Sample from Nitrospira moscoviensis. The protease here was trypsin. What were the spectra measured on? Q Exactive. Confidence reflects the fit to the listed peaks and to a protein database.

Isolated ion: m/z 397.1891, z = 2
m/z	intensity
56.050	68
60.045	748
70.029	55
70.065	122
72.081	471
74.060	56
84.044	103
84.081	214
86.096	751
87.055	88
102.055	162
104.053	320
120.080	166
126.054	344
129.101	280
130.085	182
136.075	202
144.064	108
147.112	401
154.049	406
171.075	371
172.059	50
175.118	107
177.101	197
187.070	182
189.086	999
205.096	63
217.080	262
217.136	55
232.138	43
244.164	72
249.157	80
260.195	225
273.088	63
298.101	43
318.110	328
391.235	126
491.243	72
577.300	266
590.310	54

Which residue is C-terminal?
The residue is lysine (K).

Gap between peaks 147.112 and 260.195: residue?
Measured gap 113.083 versus residue mass 113.084: a match to leucine or isoleucine (L/I).

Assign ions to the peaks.
147.112 y(1) +K | 260.195 y(2) +L | 391.235 y(3) +M | 577.300 y(5) +GE | 217.080 b(2) +SE | 129.101 y(1)-H2O | 130.085 y(1)-NH3 | 60.045 a(1) | 189.086 a(2) | 187.070 int(EG) | 318.110 int(GEM) | 84.044 Imm-E-H2O | 84.081 Imm-K-NH3 | 86.096 Imm-L/I | 102.055 Imm-E | 104.053 Imm-M

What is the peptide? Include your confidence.
SEGEMLK
Posterior probability: 95%

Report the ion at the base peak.
m/z 189.086 is labelled a(2), which refers to the first 2 residues (SE), charge 1+, minus CO.